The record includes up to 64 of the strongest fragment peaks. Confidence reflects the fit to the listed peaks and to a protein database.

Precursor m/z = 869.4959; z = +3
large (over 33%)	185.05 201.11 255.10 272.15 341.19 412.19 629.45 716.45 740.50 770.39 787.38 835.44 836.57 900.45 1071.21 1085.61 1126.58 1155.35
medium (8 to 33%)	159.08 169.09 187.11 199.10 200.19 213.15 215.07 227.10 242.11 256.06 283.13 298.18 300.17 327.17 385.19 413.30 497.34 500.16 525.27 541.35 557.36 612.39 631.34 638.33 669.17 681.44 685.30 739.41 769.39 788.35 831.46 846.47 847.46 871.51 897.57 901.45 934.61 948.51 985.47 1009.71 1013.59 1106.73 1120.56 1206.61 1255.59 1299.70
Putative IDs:
  ITGMLLELSPAQLLLLLASEDSLR[+10.0083] - very high
Modifications: a heavy SILAC label on R24; Precursor error: +0.7 ppm; Share of listed intensity explained: 35%; Cleavages seen: 11 of 23; Observed mass: 2605.466 Da; Residues the ladder does not order: I1-T2, M4-L8, S9-L15, S19-E20
Assignments: 272.15 (b3) | 787.38 (y7) | 716.45 (y6) | 1155.35 (b22++) | 629.45 (b6 or y5) | 900.45 (y8) | 185.05 (y1) | 1126.58 (y10 or b11) | 187.11 (a2) | 385.19 (y3) | 788.35 (y7 isotope) | 298.18 (y2) | 1013.59 (y9) | 500.16 (y4) | 215.07 (b2) | 901.45 (y8 isotope) | 871.51 (b8) | 769.39 (y7-H2O)

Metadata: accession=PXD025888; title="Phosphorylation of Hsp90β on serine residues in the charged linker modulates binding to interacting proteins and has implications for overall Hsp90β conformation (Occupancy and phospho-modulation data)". The sample was prepared from Homo sapiens. These spectra were measured on Orbitrap Fusion. Fragments were measured at unit resolution, so match them within 0.5 m/z.